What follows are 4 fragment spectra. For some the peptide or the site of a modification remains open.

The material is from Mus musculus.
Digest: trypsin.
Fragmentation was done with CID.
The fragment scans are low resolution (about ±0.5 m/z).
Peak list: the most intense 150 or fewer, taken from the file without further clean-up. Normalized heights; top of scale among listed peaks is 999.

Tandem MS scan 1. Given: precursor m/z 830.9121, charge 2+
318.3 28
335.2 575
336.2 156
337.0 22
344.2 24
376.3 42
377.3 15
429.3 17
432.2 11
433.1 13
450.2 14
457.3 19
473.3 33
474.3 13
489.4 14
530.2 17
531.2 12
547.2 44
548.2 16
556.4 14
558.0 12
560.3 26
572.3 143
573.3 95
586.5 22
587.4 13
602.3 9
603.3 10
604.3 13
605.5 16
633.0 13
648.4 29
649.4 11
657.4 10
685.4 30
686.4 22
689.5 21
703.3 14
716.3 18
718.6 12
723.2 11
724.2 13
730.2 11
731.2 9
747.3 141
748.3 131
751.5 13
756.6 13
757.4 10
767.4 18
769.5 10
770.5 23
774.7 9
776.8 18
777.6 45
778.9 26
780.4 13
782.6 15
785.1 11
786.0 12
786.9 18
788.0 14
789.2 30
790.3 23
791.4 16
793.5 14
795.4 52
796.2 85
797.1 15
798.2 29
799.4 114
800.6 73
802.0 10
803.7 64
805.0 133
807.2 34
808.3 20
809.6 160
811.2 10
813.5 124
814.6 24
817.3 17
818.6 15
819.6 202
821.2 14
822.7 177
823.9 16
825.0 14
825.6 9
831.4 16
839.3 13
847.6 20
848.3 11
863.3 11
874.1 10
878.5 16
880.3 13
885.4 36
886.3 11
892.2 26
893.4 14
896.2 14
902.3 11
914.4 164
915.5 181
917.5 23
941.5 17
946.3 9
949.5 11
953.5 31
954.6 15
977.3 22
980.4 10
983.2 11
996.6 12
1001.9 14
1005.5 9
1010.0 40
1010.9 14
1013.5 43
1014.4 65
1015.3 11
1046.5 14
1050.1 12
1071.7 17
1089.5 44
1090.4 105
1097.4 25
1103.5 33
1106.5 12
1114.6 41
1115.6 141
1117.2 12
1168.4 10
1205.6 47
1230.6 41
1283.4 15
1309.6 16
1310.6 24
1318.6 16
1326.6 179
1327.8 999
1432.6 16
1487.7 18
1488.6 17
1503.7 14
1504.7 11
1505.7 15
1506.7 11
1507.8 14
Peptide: [+229.1629]-NIDINDVTPN[+0.9840]C[+57.0215]R - high, 99%
Labelled peaks:
| m/z | ion |
|---|---|
| 335.2 | y2 |
| 344.2 | b1 |
| 547.2 | y4 |
| 548.2 | y4 isotope |
| 572.3 | b3 |
| 685.4 | b4 |
| 747.3 | y6 |
| 799.4 | b5 |
| 822.7 | precursor-17^2 |
| 914.4 | b6 |
| 1013.5 | b7 |
| 1089.5 | y9 |
| 1114.6 | b8 |
| 1326.6 | b10 |

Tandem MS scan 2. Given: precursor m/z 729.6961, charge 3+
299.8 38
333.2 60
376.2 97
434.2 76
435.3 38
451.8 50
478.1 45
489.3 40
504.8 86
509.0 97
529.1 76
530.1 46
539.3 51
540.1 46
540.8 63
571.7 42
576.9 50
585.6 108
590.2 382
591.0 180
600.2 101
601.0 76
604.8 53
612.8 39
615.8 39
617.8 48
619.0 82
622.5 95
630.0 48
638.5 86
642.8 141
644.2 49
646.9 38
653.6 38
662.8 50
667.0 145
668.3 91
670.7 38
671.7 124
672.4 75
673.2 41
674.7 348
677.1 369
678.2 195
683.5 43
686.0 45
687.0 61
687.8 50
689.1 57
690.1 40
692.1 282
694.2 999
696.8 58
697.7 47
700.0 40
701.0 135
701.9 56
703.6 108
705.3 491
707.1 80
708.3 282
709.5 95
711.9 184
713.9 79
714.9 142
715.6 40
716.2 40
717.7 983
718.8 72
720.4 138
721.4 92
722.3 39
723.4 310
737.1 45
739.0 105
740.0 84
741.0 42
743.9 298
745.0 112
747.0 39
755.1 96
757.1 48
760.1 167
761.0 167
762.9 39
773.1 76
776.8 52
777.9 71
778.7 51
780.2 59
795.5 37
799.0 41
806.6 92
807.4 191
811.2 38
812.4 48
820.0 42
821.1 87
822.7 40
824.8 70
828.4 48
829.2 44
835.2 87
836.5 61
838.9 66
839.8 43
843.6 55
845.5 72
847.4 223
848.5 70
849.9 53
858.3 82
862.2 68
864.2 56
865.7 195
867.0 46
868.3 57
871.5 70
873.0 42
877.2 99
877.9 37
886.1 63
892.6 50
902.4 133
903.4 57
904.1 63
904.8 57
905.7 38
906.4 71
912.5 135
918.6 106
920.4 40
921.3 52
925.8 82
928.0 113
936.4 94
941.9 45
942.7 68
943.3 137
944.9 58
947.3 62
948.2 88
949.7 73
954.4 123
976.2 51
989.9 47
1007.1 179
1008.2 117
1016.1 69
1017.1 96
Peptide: [+229.1629]-LWPLYNYGDGTNETASR picked at isotope +1 - medium, 75%; alternatively something unlisted - very low, 25%
Labelled peaks:
| m/z | ion |
|---|---|
| 333.2 | y3 |
| 434.2 | y4 |
| 619.0 | b8^2 |
| 642.8 | y12^2 |
| 705.3 | b10^2 |
| 723.4 | precursor-18^3 |
| 835.2 | y8 |
| 877.2 | b13^2 |
| 902.4 | b5 |
| 903.4 | b5 isotope |

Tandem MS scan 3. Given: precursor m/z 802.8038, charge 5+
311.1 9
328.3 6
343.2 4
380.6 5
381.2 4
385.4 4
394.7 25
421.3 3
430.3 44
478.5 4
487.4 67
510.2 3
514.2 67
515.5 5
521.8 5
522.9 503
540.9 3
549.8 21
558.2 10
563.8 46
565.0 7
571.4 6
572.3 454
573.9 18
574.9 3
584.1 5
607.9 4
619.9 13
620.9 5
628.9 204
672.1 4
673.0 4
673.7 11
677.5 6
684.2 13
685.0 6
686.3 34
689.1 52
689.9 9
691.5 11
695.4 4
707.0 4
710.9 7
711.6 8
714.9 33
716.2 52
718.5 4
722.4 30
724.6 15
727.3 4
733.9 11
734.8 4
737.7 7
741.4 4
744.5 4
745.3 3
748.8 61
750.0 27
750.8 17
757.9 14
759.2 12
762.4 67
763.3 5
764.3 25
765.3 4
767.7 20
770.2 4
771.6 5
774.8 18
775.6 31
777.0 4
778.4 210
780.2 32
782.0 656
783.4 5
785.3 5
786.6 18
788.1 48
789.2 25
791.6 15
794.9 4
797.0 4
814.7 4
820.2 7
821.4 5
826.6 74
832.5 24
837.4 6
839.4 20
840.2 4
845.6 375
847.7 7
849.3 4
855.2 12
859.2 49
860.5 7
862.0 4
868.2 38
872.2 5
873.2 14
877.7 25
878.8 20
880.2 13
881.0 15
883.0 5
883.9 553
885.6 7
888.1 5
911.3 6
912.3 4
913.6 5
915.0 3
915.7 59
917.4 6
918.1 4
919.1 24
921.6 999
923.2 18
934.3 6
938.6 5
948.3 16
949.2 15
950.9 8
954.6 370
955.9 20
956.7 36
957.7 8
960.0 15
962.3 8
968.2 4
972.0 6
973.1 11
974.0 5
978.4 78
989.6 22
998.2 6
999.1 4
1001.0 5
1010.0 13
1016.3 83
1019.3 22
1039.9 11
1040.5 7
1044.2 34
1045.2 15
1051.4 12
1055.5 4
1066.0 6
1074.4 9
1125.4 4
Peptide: no confident match

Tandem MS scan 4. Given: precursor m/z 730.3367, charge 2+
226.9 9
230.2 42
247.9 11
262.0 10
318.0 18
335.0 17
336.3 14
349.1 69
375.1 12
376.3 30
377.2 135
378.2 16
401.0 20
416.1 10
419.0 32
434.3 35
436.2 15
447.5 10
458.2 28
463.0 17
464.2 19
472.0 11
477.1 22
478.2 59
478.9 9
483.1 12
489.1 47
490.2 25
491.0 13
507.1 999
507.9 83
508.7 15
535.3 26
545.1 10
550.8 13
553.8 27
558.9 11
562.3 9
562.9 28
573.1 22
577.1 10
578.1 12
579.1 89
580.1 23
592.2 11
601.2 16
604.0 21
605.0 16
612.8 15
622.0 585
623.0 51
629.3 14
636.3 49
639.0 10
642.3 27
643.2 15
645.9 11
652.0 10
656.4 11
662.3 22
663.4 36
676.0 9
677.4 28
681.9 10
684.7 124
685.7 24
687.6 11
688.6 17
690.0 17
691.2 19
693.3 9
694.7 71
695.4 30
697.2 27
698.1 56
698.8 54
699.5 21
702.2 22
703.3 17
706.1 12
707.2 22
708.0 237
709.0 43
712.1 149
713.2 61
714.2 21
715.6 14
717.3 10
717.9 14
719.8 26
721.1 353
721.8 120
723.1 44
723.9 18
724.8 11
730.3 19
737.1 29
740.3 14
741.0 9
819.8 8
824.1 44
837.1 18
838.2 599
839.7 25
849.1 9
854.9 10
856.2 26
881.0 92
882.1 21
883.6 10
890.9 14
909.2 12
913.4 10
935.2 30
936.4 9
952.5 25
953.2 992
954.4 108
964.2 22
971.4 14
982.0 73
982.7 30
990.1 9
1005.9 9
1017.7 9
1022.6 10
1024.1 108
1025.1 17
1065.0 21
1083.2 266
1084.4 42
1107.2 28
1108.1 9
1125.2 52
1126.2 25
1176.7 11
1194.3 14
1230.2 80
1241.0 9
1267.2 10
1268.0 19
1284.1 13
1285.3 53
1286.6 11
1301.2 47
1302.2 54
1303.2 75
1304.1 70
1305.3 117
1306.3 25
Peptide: [+229.1629]-FTTGSDDATC[+57.0215]R - high, 99%
Labelled peaks:
| m/z | ion |
|---|---|
| 349.1 | a1 |
| 377.2 | b1 |
| 378.2 | b1 isotope |
| 419.0 | y3-17 |
| 478.2 | b2 |
| 507.1 | y4 |
| 507.9 | y4 isotope |
| 579.1 | b3 |
| 580.1 | b3 isotope |
| 604.0 | y5-18 |
| 622.0 | y5 |
| 623.0 | y5 isotope |
| 636.3 | b4 |
| 721.1 | precursor-18^2 |
| 723.1 | b5 |
| 737.1 | y6 |
| 824.1 | y7 |
| 838.2 | b6 |
| 881.0 | y8 |
| 882.1 | y8 isotope |
| 935.2 | b7-18 |
| 953.2 | b7 |
| 954.4 | b7 isotope |
| 964.2 | y9-18 |
| 982.0 | y9 |
| 1024.1 | b8 |
| 1025.1 | b8 isotope |
| 1083.2 | y10 |
| 1125.2 | b9 |
| 1126.2 | b9 isotope |
| 1285.3 | b10 |